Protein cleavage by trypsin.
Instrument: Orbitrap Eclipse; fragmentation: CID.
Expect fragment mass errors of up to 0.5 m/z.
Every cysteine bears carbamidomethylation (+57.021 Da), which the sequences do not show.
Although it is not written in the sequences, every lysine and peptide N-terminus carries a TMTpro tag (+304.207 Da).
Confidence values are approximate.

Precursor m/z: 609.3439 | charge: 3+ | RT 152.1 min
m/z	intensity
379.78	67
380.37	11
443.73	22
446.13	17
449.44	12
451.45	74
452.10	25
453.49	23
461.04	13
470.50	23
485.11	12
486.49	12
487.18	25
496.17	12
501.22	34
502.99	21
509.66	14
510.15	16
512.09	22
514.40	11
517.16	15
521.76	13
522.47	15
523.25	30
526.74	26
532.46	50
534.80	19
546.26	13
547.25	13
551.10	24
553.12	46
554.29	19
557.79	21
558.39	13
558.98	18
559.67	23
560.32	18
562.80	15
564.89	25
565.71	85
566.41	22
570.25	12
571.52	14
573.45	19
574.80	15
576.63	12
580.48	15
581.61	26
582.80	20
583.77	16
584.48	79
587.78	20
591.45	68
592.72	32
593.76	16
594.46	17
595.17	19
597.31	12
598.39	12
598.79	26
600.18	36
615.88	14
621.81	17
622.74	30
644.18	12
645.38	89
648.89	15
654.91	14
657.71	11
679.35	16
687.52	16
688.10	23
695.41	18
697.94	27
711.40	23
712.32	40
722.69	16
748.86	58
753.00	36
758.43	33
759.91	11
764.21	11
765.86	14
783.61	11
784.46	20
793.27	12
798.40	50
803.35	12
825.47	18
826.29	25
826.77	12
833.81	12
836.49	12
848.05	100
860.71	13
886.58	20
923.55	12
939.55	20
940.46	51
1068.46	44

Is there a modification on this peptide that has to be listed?
Modifications to report: none.

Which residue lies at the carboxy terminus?
Arginine, R.

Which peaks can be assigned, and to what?
501.22 = b6++, 532.46 = b2, 534.80 = y8++, 557.79 = b7++, 591.45 = y9++, 621.81 = b8++, 645.38 = b3, 679.35 = b9++, 712.32 = y5, 753.00 = b10++, 758.43 = b4, 825.47 = y6, 886.58 = b5, 940.46 = y7, 1068.46 = y8

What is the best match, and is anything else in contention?
VQLLQDLQDFFR (near certain, 99%)

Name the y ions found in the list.
y5, y6, y7, y8 and y9.

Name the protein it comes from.
SLIT-ROBO Rho GTPase-activating protein 1 (Srgap1, Q91Z69), residues 43 to 54; the same sequence is also encoded elsewhere (other genes: 1).

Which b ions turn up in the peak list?
b2, b3, b4, b5, b6, b7, b8, b9 and b10.

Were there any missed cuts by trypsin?
No missed sites.